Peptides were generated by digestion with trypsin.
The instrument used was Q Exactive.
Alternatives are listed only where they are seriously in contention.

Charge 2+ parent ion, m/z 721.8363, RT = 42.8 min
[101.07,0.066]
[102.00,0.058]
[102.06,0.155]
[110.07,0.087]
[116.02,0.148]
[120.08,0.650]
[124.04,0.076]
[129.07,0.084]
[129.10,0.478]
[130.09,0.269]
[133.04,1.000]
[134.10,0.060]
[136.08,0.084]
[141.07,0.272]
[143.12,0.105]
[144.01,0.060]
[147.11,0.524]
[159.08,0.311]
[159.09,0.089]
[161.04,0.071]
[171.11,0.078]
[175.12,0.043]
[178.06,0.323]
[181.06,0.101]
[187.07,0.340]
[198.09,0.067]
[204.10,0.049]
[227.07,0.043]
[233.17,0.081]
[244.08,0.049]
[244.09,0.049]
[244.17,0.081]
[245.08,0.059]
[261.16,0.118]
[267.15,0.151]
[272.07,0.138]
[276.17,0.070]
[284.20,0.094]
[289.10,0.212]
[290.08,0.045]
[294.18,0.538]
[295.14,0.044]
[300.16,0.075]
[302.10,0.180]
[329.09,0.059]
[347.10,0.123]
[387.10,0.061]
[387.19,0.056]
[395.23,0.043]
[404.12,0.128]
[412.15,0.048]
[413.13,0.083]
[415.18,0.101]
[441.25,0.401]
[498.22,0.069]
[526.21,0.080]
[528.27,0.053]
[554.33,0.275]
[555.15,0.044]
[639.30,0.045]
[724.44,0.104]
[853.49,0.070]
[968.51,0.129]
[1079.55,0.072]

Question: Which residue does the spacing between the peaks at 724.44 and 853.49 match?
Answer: With a residue mass of 129.04, glutamate (E) matches the gap of 129.05.

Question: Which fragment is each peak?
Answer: immonium Q at 101.07 | immonium E at 102.06 | immonium F at 120.08 | y1-H2O at 129.10 | y1-NH3 at 130.09 | immonium C(cam) at 133.04 | y1 at 147.11 | a2 at 159.08 | b2 at 187.07 | y2-H2O at 276.17 | GIL internal at 284.20 | y2 at 294.18 | EGI internal at 300.16 | DEG internal at 302.10 | b3-H2O at 329.09 | b3 at 347.10 | C(cam)QD internal at 404.12 | DEGI internal at 415.18 | y3 at 441.25 | y4 at 554.33 | y6 at 724.44 | y7 at 853.49 | y8 at 968.51 | y9-NH3 at 1079.55

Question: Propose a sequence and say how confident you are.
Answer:
- GEC(cam)QDEGILFFK, probability 0.99